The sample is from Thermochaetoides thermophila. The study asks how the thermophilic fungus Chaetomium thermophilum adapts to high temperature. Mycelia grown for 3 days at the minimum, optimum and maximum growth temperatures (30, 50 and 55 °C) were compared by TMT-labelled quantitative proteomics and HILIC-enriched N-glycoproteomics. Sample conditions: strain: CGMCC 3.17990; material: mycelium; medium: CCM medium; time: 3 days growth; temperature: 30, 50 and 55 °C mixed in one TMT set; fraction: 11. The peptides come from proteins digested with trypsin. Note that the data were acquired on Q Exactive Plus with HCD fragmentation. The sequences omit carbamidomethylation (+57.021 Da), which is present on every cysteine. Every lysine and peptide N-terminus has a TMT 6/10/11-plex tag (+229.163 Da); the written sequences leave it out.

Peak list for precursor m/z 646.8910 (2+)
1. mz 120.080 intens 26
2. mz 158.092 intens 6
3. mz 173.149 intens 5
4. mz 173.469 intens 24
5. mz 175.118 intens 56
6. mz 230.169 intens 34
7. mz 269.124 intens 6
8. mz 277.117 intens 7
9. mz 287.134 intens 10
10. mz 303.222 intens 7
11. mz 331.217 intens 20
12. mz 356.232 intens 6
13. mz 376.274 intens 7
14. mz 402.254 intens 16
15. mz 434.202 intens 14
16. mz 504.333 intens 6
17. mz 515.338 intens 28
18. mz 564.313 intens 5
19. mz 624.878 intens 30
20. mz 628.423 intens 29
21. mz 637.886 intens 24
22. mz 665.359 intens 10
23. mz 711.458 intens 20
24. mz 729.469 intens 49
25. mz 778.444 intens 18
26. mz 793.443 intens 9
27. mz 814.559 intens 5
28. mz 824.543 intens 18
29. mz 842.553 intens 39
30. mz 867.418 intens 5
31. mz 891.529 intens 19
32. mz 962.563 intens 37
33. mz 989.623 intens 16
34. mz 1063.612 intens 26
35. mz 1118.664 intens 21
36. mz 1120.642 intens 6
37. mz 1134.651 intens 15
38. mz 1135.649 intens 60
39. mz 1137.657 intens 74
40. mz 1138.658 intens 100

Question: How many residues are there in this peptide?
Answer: It has 9 residues.

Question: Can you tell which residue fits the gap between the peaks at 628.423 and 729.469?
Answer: The interval measures 101.046 and matches threonine (T), residue mass 101.048.

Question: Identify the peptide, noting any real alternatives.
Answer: {"TALLTLFER": "very strong"}

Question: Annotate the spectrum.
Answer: 120.080 (immonium F), 158.092 (y1-NH3+), 175.118 (y1+), 230.169 (intact tag), 277.117 (int. FE), 287.134 (y2-NH3+), 303.222 (a1+), 331.217 (b1+), 402.254 (b2+), 434.202 (y3-NH3+), 515.338 (b3+), 564.313 (y4+), 628.423 (b4+), 637.886 (precursor-H2O++), 665.359 (y5+), 711.458 (b5-H2O+), 729.469 (b5+), 778.444 (y6+), 814.559 (a6+), 824.543 (b6-H2O+), 842.553 (b6+), 891.529 (y7+), 962.563 (y8+), 989.623 (b7+), 1118.664 (b8+)

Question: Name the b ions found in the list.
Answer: b1, b2, b3, b4, b5, b6, b7 and b8.

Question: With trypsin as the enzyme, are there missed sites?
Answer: Zero.

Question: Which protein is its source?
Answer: Signal recognition particle receptor subunit beta (CTHT_0022040, G0S401, Chaetomium thermophilum), residues 63 to 71.